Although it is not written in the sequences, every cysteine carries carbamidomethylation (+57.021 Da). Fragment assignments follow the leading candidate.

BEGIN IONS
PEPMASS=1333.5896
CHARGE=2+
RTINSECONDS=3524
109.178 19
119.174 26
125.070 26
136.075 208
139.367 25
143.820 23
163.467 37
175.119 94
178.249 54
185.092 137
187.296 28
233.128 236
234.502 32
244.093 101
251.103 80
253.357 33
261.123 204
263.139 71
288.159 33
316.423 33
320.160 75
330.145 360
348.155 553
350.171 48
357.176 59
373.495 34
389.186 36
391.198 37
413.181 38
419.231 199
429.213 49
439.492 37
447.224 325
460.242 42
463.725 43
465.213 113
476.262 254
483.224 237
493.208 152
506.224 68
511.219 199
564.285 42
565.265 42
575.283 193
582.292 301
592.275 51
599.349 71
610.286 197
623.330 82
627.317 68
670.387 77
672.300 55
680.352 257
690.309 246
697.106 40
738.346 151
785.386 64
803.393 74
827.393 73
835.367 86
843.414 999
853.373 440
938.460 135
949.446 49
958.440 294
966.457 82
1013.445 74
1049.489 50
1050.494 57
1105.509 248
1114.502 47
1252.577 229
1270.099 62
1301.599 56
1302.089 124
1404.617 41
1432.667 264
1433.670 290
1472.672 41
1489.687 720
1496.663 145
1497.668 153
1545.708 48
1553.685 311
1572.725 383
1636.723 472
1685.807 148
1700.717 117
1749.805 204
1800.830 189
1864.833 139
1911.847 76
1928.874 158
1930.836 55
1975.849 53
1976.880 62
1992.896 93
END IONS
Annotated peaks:
175.119  y(1)
476.262  y(4)
623.330  y(5)
680.352  y(6)
843.414  y(7)
958.440  y(8)
1105.509  y(9)
1252.577  y(10)
1496.663  y(12)
1553.685  y(13)
1700.717  y(14)
261.123  b(2)
348.155  b(3)
511.219  b(4)
610.286  b(5)
738.346  b(6)
853.373  b(7)
966.457  b(8)
1432.667  y(12)-CH4SO
1489.687  y(13)-CH4SO
1636.723  y(14)-CH4SO
1749.805  y(15)-CH4SO
1864.833  y(16)-CH4SO
1992.896  y(17)-CH4SO
330.145  b(3)-H2O
493.208  b(4)-H2O
592.275  b(5)-H2O
835.367  b(7)-H2O
1049.489  b(9)-CH4SO
1497.668  b(13)-CH4SO
233.128  a(2)
320.160  a(3)
483.224  a(4)
582.292  a(5)
938.460  a(8)
185.092  int PS
244.093  int QD
251.103  int SY
263.139  int YV
350.171  int SYV
357.176  int QDI
391.198  int YVQ
447.224  int PSYV
506.224  int YVQD
575.283  int PSYVQ
690.309  int PSYVQD
136.075  Y immonium
1050.494  b(9)-CH4SO 13C
1433.670  y(12)-CH4SO 13C
Proposed sequence: YPSYVQDIM[Oxidation]GPM[Oxidation]FFDYGFGPFR
Certainty: 99%
Next best: none in contention
Mods: oxidation on M9 and oxidation on M12
Theoretical neutral mass: 2665.1658 Da
Mass error: -0.4 ppm
Intensity explained: 76%
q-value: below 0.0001
Protein's organism: Prevotella intermedia
Measured neutral mass: 2665.165 Da

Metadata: The specimen is from Prevotella intermedia ATCC 25611 = DSM 20706. Recorded for this sample: strain: ATCC 25611. enzyme=trypsin. Instrument: Orbitrap Fusion Lumos.